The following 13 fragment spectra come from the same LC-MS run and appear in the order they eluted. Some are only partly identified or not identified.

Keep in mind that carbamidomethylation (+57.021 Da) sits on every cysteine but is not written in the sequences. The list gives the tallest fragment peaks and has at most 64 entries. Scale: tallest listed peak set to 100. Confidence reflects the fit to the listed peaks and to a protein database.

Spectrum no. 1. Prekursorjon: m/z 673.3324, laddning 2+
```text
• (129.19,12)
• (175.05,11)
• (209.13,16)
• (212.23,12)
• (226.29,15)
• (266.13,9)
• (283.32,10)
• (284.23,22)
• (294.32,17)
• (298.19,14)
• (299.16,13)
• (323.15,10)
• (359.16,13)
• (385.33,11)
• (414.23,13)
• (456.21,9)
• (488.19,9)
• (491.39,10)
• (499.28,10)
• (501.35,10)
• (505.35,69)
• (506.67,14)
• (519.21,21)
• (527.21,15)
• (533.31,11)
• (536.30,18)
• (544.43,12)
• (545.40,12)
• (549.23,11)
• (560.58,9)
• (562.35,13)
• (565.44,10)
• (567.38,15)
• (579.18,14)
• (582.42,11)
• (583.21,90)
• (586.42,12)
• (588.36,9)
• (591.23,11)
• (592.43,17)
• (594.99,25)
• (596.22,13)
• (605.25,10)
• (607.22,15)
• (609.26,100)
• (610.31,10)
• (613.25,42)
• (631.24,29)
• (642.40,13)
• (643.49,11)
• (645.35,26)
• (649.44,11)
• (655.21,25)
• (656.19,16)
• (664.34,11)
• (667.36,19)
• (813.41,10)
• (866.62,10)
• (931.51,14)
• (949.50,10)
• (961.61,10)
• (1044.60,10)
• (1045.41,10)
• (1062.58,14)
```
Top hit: IGPQHAATNATHAG
Probability: 75%
Competing matches: something else, probability 25%
Ions assigned:
* 266.13 = y3-H2O
* 284.23 = y3
* 385.33 = y4
* 456.21 = y5
* 505.35 = a5
* 533.31 = b5
* 586.42 = b6-H2O
* 588.36 = y12++
* 664.34 = prec-H2O++
* 813.41 = y9
* 961.61 = b10
* 1044.60 = b11-H2O
* 1062.58 = b11

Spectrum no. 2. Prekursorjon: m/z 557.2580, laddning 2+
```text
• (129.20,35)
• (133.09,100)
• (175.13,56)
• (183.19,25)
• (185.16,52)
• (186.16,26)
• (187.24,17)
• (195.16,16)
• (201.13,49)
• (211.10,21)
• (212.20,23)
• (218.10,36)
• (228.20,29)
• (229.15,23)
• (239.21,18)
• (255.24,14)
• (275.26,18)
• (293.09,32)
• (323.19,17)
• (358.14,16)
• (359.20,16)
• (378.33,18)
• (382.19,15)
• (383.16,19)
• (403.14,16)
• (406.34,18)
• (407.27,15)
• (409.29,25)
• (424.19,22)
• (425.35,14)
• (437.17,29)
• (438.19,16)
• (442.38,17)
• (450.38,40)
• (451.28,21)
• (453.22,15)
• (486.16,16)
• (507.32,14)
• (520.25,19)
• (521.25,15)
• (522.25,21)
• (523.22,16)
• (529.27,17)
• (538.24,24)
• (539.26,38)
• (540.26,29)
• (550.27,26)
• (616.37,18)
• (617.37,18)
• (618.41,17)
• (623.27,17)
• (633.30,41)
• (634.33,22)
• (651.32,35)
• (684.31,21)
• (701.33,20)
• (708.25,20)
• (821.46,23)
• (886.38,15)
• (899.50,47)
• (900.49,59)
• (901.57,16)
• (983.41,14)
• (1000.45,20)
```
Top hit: INNAHTIGCN
Probability: 99%
Mods: only the fixed ones | Molecular formula: C44H72N16O16S | Taxon: Homo sapiens | Termini: one end was not made by the enzyme
Ions assigned:
* 133.09 = y1
* 211.10 = b2-NH3
* 228.20 = b2
* 293.09 = y2
* 522.25 = a5
* 550.27 = b5
* 633.30 = b6-H2O
* 651.32 = b6
* 684.31 = y6-NH3
* 701.33 = y6
* 821.46 = b8
* 886.38 = y8
* 983.41 = y9-NH3
* 1000.45 = y9

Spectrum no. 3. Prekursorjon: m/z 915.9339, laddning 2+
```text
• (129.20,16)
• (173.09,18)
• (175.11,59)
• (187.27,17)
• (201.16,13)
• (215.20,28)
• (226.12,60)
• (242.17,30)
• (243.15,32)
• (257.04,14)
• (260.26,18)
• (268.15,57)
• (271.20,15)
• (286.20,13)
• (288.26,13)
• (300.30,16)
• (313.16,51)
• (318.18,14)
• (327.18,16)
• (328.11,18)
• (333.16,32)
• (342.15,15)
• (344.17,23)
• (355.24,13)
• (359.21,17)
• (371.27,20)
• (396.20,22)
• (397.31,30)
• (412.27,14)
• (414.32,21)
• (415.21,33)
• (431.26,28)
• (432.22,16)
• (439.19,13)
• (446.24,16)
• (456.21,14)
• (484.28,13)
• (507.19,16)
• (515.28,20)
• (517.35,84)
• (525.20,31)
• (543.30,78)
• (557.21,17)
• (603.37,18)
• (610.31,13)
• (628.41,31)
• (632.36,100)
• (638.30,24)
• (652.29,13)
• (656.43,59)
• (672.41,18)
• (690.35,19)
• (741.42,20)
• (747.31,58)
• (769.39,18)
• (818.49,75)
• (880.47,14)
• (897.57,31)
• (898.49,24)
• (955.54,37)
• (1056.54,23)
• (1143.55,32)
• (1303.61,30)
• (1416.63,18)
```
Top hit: ATIELCSTHAN(deam)DASALR
Probability: 99%
Mods: deamidation on N11 | Molecular formula: C74H123N23O29S | Taxon: Homo sapiens
Ions assigned:
* 173.09 = b2
* 175.11 = y1
* 268.15 = b3-H2O
* 271.20 = y2-NH3
* 286.20 = b3
* 288.26 = y2
* 342.15 = y3-NH3
* 359.21 = y3
* 397.31 = b4-H2O
* 415.21 = b4
* 446.24 = y4
* 517.35 = y5
* 632.36 = y6
* 652.29 = y12++
* 747.31 = y7
* 818.49 = y8
* 880.47 = y16++
* 955.54 = y9
* 1056.54 = y10
* 1143.55 = y11
* 1303.61 = y12
* 1416.63 = y13

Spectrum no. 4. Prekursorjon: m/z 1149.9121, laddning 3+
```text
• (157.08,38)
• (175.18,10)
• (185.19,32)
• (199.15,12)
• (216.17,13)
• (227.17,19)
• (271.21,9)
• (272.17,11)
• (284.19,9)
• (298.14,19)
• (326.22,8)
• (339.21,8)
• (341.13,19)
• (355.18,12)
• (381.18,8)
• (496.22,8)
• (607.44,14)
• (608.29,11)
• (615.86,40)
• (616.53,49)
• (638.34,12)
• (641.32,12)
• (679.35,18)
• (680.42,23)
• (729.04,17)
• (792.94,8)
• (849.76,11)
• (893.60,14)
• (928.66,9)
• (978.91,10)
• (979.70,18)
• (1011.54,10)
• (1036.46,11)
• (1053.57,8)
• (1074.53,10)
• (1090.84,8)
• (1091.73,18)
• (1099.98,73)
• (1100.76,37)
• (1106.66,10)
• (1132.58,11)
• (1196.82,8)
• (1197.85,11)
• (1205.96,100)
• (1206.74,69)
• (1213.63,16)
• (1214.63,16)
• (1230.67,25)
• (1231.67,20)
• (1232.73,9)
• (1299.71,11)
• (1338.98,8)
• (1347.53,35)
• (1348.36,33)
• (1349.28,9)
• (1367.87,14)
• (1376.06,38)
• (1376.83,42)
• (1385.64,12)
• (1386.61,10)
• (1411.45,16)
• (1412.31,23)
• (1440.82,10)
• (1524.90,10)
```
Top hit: ALSQPEAGPGEPDQLTASLQPEPPAPARPSAGGPR with an M+1 precursor
Probability: 55%
Competing matches: ALSQPEAGPGEPDQLTASLQ(deam)PEPPAPARPSAGGPR, probability 20%; ALSQPEAGPGEPDQ(deam)LTASLQPEPPAPARPSAGGPR, probability 5%; something else, probability 20%
Taxon: Homo sapiens
Ions assigned for the leading candidate:
* 157.08 = a2 or y1-H2O
* 175.18 = y1
* 185.19 = b2
* 272.17 = y2 or b3
* 615.86 = y13++
* 641.32 = y7
* 679.35 = b7-H2O
* 680.42 = b7-NH3 or y14++
* 729.04 = y15++
* 792.94 = y16++
* 849.76 = y17++
* 928.66 = y19++
* 978.91 = y20++
* 1036.46 = y11
* 1090.84 = y22-H2O++
* 1099.98 = y22++ or b22-H2O++
* 1205.96 = y24++ or b24++
* 1213.63 = y13-NH3
* 1214.63 = y13-NH3 isotope
* 1230.67 = y13
* 1231.67 = y13 isotope
* 1347.53 = y27++
* 1376.06 = y28++
* 1411.45 = y29++

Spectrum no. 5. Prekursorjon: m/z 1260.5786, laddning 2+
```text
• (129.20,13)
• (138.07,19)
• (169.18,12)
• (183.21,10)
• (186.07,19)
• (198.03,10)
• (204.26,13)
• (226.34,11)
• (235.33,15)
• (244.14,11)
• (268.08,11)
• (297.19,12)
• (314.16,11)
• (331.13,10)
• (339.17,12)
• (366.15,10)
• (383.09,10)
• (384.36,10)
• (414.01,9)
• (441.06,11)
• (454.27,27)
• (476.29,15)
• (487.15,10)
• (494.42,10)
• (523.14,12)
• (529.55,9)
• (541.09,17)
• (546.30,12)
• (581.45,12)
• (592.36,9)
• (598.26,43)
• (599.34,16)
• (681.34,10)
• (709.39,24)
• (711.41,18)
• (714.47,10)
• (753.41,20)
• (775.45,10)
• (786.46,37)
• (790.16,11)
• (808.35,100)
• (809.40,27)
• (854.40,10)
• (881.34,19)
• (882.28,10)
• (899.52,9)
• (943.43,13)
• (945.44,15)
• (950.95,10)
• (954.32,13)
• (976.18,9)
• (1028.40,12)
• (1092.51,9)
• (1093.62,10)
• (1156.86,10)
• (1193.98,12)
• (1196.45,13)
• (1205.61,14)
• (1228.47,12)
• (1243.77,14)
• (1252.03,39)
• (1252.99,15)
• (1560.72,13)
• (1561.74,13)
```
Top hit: QGGASQSDKTPEELFHPLGADSQV with a sodium ion in place of a proton (+21.982 Da); the site is not settled
Probability: 90%
Taxon: Homo sapiens
Ions assigned:
* 186.07 = b2
* 297.19 = b4-NH3
* 314.16 = b4
* 383.09 = b5-H2O
* 541.09 = y5
* 598.26 = y6
* 599.34 = y6 isotope
* 711.41 = y7
* 808.35 = y8
* 809.40 = y8 isotope
* 943.43 = b10-NH3
* 945.44 = y9
* 1092.51 = y10
* 1196.45 = y23++
* 1205.61 = y11
* 1252.03 = prec-H2O++
* 1560.72 = y14
* 1561.74 = y14 isotope

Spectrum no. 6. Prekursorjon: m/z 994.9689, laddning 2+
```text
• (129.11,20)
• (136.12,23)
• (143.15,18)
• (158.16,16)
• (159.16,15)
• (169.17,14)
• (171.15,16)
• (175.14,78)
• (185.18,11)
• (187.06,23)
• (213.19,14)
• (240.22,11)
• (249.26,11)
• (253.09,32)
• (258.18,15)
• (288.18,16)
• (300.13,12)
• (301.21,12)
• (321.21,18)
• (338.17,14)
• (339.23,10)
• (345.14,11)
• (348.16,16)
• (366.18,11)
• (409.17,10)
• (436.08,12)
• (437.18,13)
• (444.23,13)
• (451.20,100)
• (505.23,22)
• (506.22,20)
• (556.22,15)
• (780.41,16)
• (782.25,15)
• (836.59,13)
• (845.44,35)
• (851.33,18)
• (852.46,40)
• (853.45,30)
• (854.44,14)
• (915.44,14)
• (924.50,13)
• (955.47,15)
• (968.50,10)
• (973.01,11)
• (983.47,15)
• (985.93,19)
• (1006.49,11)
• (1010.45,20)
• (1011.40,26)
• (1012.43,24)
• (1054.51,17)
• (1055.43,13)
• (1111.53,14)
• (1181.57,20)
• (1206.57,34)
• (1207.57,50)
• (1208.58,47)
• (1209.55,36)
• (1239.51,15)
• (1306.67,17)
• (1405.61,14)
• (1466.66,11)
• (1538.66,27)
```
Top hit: no confident match

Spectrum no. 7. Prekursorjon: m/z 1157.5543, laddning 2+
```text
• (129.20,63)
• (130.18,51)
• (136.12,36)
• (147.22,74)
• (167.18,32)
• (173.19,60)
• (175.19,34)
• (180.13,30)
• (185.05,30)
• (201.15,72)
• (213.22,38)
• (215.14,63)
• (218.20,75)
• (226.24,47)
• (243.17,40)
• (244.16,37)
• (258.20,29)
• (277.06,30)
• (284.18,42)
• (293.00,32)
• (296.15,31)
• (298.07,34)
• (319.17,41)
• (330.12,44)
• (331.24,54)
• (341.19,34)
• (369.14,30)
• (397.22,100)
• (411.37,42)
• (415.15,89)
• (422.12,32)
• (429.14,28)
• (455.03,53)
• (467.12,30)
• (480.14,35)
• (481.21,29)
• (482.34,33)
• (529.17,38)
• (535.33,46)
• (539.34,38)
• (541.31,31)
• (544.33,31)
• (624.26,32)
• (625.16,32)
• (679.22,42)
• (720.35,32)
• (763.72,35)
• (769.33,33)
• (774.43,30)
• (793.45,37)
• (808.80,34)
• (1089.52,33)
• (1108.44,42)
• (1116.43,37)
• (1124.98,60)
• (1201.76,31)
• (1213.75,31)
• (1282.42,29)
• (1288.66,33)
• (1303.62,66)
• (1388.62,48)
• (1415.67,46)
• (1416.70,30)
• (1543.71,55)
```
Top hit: no peptide assigned

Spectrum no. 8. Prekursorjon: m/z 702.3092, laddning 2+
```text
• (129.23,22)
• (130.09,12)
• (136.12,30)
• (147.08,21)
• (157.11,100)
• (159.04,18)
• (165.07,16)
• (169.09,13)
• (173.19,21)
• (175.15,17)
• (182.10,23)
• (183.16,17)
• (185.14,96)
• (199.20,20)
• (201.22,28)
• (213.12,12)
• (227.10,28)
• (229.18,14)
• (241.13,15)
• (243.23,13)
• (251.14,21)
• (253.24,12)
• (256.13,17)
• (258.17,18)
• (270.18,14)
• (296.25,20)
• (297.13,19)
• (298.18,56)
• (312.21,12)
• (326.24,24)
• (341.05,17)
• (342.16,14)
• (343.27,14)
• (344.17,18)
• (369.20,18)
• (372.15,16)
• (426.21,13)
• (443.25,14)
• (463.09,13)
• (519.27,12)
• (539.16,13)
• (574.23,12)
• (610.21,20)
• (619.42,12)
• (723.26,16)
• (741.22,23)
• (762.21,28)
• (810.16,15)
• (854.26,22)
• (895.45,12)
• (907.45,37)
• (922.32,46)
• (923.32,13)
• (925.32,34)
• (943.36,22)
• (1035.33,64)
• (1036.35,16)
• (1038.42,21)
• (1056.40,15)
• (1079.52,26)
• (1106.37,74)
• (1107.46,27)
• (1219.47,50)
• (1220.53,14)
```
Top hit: ALLAICAGDAEDY, carrying a sodium ion in place of a proton (+21.982 Da) at an undetermined site
Probability: 90%
Taxon: Homo sapiens
Ions assigned:
* 136.12 = imm Y
* 157.11 = a2
* 182.10 = y1
* 185.14 = b2
* 270.18 = a3
* 297.13 = y2
* 298.18 = b3
* 369.20 = b4
* 426.21 = y3
* 762.21 = y7
* 907.45 = b9
* 922.32 = y8
* 923.32 = y8 isotope
* 1035.33 = y9
* 1036.35 = y9 isotope
* 1079.52 = a11
* 1106.37 = y10
* 1219.47 = y11
* 1220.53 = y11 isotope

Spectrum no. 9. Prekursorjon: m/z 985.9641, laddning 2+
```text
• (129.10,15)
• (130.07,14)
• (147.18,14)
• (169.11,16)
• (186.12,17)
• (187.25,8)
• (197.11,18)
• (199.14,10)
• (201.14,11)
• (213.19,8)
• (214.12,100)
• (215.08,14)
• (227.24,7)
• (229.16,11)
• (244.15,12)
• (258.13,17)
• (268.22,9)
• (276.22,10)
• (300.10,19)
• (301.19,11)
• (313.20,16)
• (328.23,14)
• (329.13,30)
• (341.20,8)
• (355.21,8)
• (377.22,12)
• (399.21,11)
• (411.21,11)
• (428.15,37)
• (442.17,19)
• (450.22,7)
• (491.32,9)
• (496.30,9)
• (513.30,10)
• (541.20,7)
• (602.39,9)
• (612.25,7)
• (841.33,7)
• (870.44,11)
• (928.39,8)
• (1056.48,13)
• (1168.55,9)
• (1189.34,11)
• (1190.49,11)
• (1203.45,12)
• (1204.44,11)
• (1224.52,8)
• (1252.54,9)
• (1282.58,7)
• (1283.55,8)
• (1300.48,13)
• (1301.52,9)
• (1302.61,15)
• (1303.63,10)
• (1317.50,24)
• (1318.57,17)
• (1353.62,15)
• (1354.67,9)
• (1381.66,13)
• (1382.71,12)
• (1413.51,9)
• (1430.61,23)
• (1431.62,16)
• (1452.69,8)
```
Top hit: VNVDIINFGEEEVNTEK with a sodium ion in place of a proton (+21.982 Da) (unlocalised)
Probability: 90%
Ions assigned:
* 129.10 = y1-H2O
* 147.18 = y1
* 186.12 = a2
* 197.11 = b2-NH3
* 214.12 = b2
* 258.13 = y2-H2O
* 276.22 = y2
* 313.20 = b3
* 377.22 = y3
* 411.21 = b4-NH3
* 428.15 = b4
* 491.32 = y4
* 513.30 = a5
* 541.20 = b5
* 602.39 = y10++
* 870.44 = y7
* 1056.48 = y9
* 1203.45 = y10
* 1204.44 = y10 isotope
* 1317.50 = y11
* 1318.57 = y11 isotope
* 1353.62 = a12
* 1381.66 = b12
* 1382.71 = b12 isotope
* 1430.61 = y12
* 1431.62 = y12 isotope
* 1452.69 = a13

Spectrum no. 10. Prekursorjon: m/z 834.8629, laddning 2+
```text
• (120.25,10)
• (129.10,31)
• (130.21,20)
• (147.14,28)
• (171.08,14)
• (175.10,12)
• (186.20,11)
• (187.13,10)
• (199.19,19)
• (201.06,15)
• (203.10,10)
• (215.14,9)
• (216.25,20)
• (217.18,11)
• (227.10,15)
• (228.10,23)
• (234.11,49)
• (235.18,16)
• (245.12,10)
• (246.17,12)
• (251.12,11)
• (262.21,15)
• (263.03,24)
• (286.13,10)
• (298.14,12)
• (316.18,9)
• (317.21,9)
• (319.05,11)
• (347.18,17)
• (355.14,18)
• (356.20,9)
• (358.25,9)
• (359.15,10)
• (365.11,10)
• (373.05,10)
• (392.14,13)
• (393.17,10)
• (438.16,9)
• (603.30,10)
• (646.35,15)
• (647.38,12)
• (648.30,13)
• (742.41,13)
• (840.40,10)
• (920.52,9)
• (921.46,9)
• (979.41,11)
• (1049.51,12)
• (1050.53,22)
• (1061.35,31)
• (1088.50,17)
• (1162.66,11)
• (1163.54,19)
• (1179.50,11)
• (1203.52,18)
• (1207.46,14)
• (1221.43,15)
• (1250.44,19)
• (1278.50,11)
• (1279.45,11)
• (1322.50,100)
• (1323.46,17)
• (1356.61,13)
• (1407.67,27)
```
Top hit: unassigned

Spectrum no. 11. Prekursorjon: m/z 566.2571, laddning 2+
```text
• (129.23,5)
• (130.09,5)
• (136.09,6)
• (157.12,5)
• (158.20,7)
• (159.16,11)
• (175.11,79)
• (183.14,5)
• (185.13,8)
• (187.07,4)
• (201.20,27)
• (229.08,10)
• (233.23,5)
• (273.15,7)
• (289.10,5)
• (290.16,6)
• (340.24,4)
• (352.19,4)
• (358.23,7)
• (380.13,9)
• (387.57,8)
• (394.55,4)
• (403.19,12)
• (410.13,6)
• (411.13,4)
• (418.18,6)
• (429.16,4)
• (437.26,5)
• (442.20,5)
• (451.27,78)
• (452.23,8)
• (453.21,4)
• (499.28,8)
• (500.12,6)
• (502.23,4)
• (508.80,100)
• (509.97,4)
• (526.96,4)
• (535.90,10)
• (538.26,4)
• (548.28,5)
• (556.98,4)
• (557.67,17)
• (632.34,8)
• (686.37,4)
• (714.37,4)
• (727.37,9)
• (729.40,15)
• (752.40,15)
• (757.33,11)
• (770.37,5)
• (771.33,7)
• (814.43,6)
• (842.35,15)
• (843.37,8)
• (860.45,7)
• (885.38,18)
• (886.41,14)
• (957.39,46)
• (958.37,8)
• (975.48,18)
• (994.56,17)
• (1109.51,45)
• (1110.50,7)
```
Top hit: DLEALMFDR with a sodium ion in place of a proton (+21.982 Da); the site is not settled
Probability: 90%
Taxon: Homo sapiens
Ions assigned:
* 157.12 = y1-H2O
* 175.11 = y1
* 201.20 = a2
* 229.08 = b2
* 273.15 = y2-NH3
* 290.16 = y2
* 352.19 = a3
* 380.13 = b3
* 437.26 = y3
* 451.27 = b4
* 508.80 = y8++
* 752.40 = y6
* 814.43 = a7
* 842.35 = b7
* 843.37 = b7 isotope
* 885.38 = y7-H2O
* 957.39 = b8
* 958.37 = b8 isotope

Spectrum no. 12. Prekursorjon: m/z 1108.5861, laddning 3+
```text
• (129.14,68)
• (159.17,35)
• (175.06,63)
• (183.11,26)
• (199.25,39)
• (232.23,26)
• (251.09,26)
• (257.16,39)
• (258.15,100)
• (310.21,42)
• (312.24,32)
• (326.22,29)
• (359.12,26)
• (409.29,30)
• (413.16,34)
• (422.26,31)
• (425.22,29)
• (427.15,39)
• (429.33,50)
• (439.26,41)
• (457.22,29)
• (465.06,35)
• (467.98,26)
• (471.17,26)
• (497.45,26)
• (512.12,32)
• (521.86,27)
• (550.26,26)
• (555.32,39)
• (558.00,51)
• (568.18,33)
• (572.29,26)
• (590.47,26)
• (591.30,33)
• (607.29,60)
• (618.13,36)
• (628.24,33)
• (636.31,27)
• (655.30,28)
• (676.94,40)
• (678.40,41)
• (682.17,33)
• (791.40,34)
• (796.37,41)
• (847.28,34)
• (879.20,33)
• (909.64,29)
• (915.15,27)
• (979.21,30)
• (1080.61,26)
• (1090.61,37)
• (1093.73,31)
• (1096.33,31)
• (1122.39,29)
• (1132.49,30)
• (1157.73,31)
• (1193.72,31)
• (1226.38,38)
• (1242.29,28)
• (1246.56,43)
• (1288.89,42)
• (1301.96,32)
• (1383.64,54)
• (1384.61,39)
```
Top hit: unidentified

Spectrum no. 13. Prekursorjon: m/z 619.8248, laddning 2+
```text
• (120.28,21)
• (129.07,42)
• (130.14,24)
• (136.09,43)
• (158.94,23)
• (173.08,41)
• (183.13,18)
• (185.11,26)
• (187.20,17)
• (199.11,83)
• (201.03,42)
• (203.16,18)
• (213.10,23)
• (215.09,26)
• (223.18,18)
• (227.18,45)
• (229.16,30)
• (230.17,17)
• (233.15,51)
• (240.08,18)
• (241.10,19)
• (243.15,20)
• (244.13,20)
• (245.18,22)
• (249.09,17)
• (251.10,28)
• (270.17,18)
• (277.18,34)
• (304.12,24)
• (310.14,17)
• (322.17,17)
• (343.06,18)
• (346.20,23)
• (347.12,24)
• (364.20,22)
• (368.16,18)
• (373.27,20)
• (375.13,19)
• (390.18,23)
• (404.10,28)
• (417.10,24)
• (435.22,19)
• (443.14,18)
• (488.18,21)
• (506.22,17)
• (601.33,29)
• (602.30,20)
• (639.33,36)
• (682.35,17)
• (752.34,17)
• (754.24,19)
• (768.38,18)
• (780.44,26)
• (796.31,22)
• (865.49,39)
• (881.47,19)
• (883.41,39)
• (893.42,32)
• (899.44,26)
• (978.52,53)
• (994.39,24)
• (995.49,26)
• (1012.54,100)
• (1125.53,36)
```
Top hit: LLEEDGTIITL, carrying a sodium ion in place of a proton (+21.982 Da) at an undetermined site
Probability: 90%
Taxon: Homo sapiens
Ions assigned:
* 199.11 = a2
* 215.09 = y2-H2O
* 227.18 = b2
* 233.15 = y2
* 346.20 = y3
* 752.34 = a7
* 780.44 = b7
* 883.41 = y8
* 893.42 = b8
* 1012.54 = y9
* 1125.53 = y10

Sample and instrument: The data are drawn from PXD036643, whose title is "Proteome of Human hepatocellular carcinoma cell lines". Sample organism: Homo sapiens. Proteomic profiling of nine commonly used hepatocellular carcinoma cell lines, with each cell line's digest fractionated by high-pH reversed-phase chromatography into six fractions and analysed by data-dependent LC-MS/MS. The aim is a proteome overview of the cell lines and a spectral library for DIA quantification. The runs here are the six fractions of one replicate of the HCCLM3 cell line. Cells lysed in T-PER with sonication, FASP trypsin digestion, high-pH reversed-phase tip fractionation into six fractions; nanoLC C18 80-min gradient on Orbitrap Fusion Lumos, DDA with HCD and ion-trap MS2. Protease: trypsin. MS/MS fragmentation: HCD. Fragment masses are of low resolution, good to about 0.5 m/z.